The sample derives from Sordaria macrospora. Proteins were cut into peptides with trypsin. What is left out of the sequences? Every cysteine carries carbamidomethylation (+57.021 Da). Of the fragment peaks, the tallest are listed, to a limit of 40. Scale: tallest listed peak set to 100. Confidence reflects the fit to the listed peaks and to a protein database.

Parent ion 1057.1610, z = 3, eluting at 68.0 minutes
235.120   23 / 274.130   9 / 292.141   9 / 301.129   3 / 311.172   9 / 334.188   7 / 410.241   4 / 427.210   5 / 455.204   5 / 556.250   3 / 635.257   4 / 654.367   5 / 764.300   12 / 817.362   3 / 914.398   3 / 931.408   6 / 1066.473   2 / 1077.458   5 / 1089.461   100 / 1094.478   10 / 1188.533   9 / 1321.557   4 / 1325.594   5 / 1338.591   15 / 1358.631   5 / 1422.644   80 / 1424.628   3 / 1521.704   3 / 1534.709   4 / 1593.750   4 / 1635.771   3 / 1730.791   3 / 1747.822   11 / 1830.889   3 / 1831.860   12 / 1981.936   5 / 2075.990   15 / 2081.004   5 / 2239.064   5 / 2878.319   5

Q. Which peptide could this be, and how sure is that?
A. GPHYTNFNYPFPVNVPHVPIDENECGR
Probability correct: 99%

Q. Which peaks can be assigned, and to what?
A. 235.120 is int(PH) | 274.130 is b3-H2O | 292.141 is b3 | 301.129 is int(HY) | 311.172 is int(PVN) | 334.188 is int(VPH) | 410.241 is int(PVNV) | 427.210 is a4 | 455.204 is b4 | 556.250 is b5 | 635.257 is y5 | 764.300 is y6 | 817.362 is b7 | 931.408 is b8 | 1066.473 is a9 | 1089.461 is y9 | 1094.478 is b9 | 1188.533 is y10 | 1321.557 is b11-NH3 | 1325.594 is y11 | 1338.591 is b11 | 1422.644 is y12 | 1521.704 is y13 | 1534.709 is b13 | 1635.771 is y14 | 1730.791 is b15-NH3 | 1747.822 is b15 | 1831.860 is y16 | 1981.936 is b17 | 2075.990 is y18 | 2081.004 is b18 | 2239.064 is y19 | 2878.319 is y24

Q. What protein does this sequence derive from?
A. beta-galactosidase (SMACR_06980, A0A8S8ZLJ7), residues 98 to 124.